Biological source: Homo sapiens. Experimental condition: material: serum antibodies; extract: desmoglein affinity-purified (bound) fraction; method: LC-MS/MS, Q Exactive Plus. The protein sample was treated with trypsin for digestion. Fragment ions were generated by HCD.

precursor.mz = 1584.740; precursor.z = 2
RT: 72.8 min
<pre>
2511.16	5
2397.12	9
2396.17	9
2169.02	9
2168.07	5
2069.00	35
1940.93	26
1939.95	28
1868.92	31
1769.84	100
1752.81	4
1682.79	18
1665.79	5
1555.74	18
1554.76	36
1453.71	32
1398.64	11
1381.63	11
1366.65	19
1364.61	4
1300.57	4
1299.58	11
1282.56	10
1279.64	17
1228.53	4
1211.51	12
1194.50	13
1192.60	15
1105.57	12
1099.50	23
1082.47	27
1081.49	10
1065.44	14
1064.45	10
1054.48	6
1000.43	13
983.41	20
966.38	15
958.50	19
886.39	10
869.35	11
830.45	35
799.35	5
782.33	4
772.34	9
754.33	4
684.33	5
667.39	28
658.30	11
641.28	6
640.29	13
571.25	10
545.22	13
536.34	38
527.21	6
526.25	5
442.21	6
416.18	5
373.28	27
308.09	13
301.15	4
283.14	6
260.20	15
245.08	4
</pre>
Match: NSVDELNNNVEAVSQTSSSSFQYMYLLK as its M+1 isotope, probability 90%
PTMs: none
Chemical formula: C136H211N35O50S
Monoisotopic mass: 3166.4765 Da
Bonds covered: 24 of 27
Organism: Homo sapiens
Assigned peaks: 1769.84 y15 | 536.34 y4 | 1554.76 y13 | 2069.00 y18 | 830.45 y6 | 1453.71 y12 | 1868.92 y16 | 667.39 y5 | 1939.95 y17 | 1082.47 b10-NH3 | 373.28 y3 | 1099.50 b10 | 983.41 b9-NH3 | 1366.65 y11 | 958.50 y7 | 1682.79 y14 | 1279.64 y10 | 260.20 y2 | 1192.60 y9 | 640.29 b6-H2O | 1000.43 b9 | 545.22 b5 | 1105.57 y8 | 1211.51 b11-NH3 | 1299.58 b12 | 869.35 b8-NH3 | 1381.63 b13-NH3 | 658.30 b6 | 1398.64 b13 | 1081.49 b10-H2O | 886.39 b8 | 1282.56 b12-NH3 | 2396.17 y21 | 772.34 b7 | 283.14 b3-H2O | 442.21 internal NNNV | 527.21 b5-H2O | 641.28 b6-NH3 | 416.18 b4 | 2168.07 y19 | 1665.79 y14-NH3 | 245.08 internal DE | 1752.81 y15-NH3 | 301.15 b3 | 754.33 b7-H2O | 1228.53 b11